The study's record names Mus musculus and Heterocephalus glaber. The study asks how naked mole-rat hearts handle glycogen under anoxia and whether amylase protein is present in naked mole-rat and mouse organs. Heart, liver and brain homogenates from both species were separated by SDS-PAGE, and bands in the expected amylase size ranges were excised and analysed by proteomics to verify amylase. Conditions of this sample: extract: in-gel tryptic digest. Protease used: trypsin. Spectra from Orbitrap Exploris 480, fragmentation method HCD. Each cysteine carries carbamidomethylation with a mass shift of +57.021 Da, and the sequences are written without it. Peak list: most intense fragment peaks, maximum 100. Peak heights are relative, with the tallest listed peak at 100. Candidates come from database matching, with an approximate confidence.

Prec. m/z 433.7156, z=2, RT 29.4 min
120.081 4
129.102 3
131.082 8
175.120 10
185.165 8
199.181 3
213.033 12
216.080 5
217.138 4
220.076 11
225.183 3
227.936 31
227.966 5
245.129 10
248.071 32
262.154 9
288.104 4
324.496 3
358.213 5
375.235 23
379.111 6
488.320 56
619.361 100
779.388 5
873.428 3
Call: SCMLLSR (99%)
Molecular formula: C34H63N11O11S2
Precursor error: +1.9 ppm
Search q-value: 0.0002
Precursor neutral mass: 865.417 Da
Order not fixed by the main ion series: none
Marked peaks: y1 (175.120), a2 (220.076), b2 (248.071), y2 (262.154), y3-NH3 (358.213), y3 (375.235), b3 (379.111), y4 (488.320), y5 (619.361), y6 (779.388)